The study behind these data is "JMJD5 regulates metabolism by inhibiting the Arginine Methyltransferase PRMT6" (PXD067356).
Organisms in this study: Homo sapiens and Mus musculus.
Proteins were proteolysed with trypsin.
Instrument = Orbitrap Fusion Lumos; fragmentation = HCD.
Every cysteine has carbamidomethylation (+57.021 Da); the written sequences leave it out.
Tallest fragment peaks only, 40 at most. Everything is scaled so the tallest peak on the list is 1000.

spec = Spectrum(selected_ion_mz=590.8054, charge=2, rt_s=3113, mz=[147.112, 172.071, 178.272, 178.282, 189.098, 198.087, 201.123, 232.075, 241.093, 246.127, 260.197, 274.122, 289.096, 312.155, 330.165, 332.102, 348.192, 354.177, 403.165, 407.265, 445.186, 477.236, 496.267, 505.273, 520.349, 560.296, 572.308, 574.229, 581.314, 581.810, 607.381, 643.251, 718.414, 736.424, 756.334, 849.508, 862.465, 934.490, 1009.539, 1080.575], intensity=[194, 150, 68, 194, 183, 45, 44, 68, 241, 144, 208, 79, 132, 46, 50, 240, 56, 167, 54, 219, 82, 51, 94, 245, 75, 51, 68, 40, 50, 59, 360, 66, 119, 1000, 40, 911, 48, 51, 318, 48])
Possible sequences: {"(+43.01)-GACLESLFLK": "90%"}
Mods: carbamylation on the N-terminus | Elemental formula: C52H85N13O16S | Bond coverage: 9 of 9 | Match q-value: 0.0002 | Order not shown by the fragments: none
Annotation:
y(1)	147.112
b(2)	172.071
internal SL	201.123
internal AC	232.075
internal CL-28	246.127
y(2)	260.197
internal CL	274.122
internal LES-18	312.155
internal LES	330.165
b(3)	332.102
internal SLF	348.192
internal CLE	403.165
y(3)	407.265
b(4)	445.186
internal ESLF	477.236
y(8)-18^2	496.267
y(8)^2	505.273
y(4)	520.349
b(5)	574.229
y(5)	607.381
b(6)-18	643.251
y(6)-18	718.414
y(6)	736.424
b(7)-18	756.334
y(7)	849.508
y(8)	1009.539
y(9)	1080.575